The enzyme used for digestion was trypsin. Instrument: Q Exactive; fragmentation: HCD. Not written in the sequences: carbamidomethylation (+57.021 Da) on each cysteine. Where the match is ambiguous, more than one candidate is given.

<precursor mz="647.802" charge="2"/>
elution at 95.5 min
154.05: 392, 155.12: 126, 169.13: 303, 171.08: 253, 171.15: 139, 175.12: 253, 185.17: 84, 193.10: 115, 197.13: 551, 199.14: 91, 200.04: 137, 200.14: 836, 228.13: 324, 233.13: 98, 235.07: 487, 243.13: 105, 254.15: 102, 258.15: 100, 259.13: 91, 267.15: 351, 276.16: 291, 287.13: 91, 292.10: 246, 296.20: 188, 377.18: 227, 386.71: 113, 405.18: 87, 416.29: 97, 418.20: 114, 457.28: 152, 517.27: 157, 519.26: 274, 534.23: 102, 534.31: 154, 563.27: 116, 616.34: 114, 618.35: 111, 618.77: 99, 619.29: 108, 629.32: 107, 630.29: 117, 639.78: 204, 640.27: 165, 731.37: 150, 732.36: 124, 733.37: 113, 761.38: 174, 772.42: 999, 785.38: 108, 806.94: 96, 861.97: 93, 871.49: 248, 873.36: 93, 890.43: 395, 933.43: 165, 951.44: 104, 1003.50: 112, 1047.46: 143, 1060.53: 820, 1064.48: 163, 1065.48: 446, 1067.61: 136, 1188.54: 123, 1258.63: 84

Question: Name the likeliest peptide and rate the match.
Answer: SM[+15.9949]GIEIEGWKE (secure)

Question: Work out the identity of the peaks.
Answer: 171.08 = b2-CH4SO+; 235.07 = b2+; 258.15 = y2-H2O+; 259.13 = y2-NH3+; 276.16 = y2+; 292.10 = b3+; 377.18 = a4+; 405.18 = b4+; 519.26 = y4+; 534.23 = b5+; 630.29 = y5-H2O+; 761.38 = y6+; 890.43 = y7+; 1003.50 = y8+; 1060.53 = y9+

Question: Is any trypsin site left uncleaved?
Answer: The enzyme failed to cut after K10, giving a count of 1.

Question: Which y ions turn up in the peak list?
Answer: y2, y4, y6, y7, y8 and y9.

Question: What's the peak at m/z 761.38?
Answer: The peak at m/z 761.38 is the ion y6+, which here means the last 6 residues (IEGWKE), charge 1+.

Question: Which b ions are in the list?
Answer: b2, b3, b4 and b5.